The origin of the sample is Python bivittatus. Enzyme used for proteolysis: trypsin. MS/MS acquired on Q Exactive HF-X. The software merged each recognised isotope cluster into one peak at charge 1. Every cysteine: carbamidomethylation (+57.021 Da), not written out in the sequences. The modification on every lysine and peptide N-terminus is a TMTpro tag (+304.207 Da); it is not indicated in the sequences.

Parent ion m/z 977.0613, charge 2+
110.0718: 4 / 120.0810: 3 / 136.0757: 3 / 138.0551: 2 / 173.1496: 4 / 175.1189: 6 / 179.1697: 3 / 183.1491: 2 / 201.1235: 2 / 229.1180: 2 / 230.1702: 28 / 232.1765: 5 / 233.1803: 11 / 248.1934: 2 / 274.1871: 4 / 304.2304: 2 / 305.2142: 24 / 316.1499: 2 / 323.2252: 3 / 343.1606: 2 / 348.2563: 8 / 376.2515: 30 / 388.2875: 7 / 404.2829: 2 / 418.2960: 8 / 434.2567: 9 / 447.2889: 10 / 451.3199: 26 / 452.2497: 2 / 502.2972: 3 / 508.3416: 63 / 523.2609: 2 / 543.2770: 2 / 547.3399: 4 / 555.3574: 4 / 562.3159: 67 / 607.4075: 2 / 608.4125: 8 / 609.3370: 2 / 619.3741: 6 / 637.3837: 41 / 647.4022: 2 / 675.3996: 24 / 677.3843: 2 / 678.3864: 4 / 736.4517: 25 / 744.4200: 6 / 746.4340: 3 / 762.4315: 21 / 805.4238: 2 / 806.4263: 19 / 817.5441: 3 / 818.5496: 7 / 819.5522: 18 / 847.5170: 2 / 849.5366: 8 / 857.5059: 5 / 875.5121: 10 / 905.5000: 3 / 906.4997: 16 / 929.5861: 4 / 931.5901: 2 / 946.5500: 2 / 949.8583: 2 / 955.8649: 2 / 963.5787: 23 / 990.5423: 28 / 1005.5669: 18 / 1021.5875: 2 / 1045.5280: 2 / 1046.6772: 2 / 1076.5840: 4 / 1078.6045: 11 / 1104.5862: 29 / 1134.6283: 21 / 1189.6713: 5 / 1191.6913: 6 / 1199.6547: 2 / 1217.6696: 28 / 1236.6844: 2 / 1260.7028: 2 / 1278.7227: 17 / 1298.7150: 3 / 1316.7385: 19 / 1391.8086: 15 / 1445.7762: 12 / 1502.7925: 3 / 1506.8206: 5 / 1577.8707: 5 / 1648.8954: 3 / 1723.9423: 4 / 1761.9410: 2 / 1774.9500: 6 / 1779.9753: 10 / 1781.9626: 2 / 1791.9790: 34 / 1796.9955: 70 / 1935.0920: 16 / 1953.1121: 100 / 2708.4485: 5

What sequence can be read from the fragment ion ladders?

The precursor ion (m/z 977.0613, charge 2+) has a neutral mass of 1952.108 Da.

y series | from C-terminus | start H2O + H+ (19.018):
y1 451.3199: +432.3021 = K(+304.21)
y2 508.3416: +57.0217 = G
y3 637.3837: +129.0421 = E
y4 736.4517: +99.0680 = V
y5 849.5366: +113.0849 = L/I
y6 963.5787: +114.0421 = N
y7 1078.6045: +115.0258 = D
y8 1191.6913: +113.0868 = L/I
y9 1278.7227: +87.0314 = S
y10 1391.8086: +113.0859 = L/I
y11 1506.8206: +115.0120 = D
y12 1577.8707: +71.0501 = A
Last y ion to MH+: 375.24 = A with the terminal +304.21

In the b series, reading runs from the N-terminus and begins at a proton (1.007):
b1 376.2515: +375.2442 = A with the terminal +304.21
b2 447.2889: +71.0374 = A
b3 562.3159: +115.0270 = D
b4 675.3996: +113.0837 = L/I
b5 762.4315: +87.0319 = S
b6 875.5121: +113.0806 = L/I
b7 990.5423: +115.0302 = D
b8 1104.5862: +114.0439 = N
b9 1217.6696: +113.0834 = L/I
b10 1316.7385: +99.0689 = V
b11 1445.7762: +129.0377 = E
b12 1502.7925: +57.0163 = G
Interval from the last b ion to the full peptide (MH+ less H2O): 432.31 = K(+304.21)

So the match is AADISLDNLVEGK, and its mass works out to 1952.108 Da. Note that the steps do not separate L from I.

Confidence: confident, 99%
Labelled peaks: 201.12 is IS internal | 229.12 is DI internal | 305.21 is cleaved tag | 316.15 is DIS internal | 343.16 is LDN internal | 348.26 is a1 | 376.25 is b1 | 447.29 is b2 | 451.32 is y1 | 508.34 is y2 | 562.32 is b3 | 619.37 is y3-H2O | 637.38 is y3 | 647.40 is a4 | 675.40 is b4 | 736.45 is y4 | 744.42 is b5-H2O | 762.43 is b5 | 847.52 is a6 | 849.54 is y5 | 857.51 is b6-H2O | 875.51 is b6 | 946.55 is y6-NH3 | 963.58 is y6 | 990.54 is b7 | 1076.58 is a8 | 1078.60 is y7 | 1104.59 is b8 | 1189.67 is a9 | 1191.69 is y8 | 1199.65 is b9-H2O | 1217.67 is b9 | 1260.70 is y9-H2O | 1278.72 is y9 | 1316.74 is b10 | 1391.81 is y10 | 1445.78 is b11 | 1502.79 is b12 | 1506.82 is y11 | 1577.87 is y12 | 1953.11 is precursor